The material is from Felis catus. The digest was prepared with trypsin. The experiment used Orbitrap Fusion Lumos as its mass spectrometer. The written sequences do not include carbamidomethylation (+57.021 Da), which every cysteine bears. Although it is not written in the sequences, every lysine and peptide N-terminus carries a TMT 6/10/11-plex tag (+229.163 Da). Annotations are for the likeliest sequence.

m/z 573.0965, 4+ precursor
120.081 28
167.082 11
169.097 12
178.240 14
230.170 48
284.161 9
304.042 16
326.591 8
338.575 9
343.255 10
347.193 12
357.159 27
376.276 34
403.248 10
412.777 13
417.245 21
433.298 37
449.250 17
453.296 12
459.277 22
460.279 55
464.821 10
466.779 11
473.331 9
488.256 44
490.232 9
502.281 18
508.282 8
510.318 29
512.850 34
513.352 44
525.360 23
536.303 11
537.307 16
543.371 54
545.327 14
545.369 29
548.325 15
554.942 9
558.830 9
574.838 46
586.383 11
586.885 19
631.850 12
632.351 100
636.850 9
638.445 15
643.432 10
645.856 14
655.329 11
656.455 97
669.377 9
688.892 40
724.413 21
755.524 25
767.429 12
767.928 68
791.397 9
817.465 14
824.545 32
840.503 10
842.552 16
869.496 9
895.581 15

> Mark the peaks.
  376.276 y_1+ +K
  433.298 y_2+ +G
  548.325 y_3+ +D
  453.296 y_4++ +K
  510.318 y_5++ +N
  574.838 y_6++ +E
  632.351 y_7++ +D
  688.892 y_8++ +L
  724.413 y_9++ +A
  767.928 y_10++ +S
  817.465 y_11++ +V
  343.255 b_1+ +L
  543.371 b_3+ +IS
  656.455 b_4+ +L
  755.524 b_5+ +V
  842.552 b_6+ +S
  525.360 b_3-H2O+
  638.445 b_4-H2O+
  824.545 b_6-H2O+
  895.581 b_7-H2O+
  230.170 whole tag

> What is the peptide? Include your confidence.
1. LISLVSALDENKDGK (confidence 99%)